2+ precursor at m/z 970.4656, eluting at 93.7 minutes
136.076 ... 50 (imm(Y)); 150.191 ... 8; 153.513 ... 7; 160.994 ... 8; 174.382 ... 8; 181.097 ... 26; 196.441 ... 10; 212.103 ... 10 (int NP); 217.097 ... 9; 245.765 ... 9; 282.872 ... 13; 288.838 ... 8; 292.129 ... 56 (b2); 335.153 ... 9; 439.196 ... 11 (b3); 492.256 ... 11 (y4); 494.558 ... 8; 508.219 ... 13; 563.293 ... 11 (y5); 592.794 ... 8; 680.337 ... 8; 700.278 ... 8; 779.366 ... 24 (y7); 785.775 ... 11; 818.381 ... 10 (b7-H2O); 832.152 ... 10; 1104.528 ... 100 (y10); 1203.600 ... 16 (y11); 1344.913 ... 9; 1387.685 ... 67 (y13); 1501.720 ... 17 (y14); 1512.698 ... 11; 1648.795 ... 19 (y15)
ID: YQFNPSVPLDSEAPGYR (0.99)
Mods: none
Formula: C88H126N22O28
Matched intensity: 67%
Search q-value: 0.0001
Protein match: Interferon-induced protein 44-like (LOC115591089, A0A671V509)
Protein positions: 289-305
Species: Sparus aurata
Measured neutral mass: 1938.917 Da

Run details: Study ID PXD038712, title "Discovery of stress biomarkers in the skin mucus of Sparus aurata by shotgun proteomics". The material is from Sparus aurata. Sample details: material: skin mucus; treatment: hypoxia. For digestion, trypsin was used. The peptides were measured on Q Exactive.